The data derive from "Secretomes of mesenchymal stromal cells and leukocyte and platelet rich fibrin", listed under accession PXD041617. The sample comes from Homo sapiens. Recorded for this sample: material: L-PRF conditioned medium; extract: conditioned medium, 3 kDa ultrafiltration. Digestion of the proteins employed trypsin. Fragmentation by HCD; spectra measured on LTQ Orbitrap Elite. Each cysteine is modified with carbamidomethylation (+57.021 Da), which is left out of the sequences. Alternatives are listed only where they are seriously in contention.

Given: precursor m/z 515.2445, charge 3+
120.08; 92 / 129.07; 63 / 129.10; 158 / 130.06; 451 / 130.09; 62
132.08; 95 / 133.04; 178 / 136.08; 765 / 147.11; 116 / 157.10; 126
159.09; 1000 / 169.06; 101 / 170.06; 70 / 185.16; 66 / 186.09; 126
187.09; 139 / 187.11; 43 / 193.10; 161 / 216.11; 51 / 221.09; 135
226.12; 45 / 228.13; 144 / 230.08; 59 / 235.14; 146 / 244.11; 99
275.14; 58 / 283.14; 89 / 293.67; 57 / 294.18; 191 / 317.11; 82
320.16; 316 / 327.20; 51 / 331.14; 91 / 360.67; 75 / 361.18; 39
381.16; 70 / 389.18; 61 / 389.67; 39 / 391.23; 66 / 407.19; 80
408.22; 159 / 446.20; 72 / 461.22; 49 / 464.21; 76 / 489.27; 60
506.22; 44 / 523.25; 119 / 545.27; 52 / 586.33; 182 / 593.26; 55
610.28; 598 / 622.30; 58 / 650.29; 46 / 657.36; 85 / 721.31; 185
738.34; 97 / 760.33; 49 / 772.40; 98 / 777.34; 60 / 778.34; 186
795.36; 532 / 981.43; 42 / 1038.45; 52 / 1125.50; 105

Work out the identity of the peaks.
147.11 is y1, 294.18 is y2, 408.22 is y3, 523.25 is y4, 610.28 is y5, 738.34 is y6, 795.36 is y7, 1038.45 is y9, 1125.50 is y10, 157.10 is b2, 320.16 is b3, 130.09 is y1-NH3, 506.22 is y4-NH3, 593.26 is y5-NH3, 721.31 is y6-NH3, 360.67 is y6-H2O(2+), 777.34 is y7-H2O, 778.34 is y7-NH3, 389.18 is y7-H2O(2+), 389.67 is y7-NH3(2+), 545.27 is b6-H2O, 129.10 is a2, 186.09 is int GQ, 187.11 is int VS, 193.10 is int GY-CO, 216.11 is int GW-CO, 221.09 is int GY, 230.08 is int DN, 244.11 is int GW, 317.11 is int SDN, 331.14 is int SGW, 407.19 is int GYVS, 120.08 is imm(F), 136.08 is imm(Y), 159.09 is imm(W)

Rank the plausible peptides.
* VGYVSGWGQSDNFK (0.99)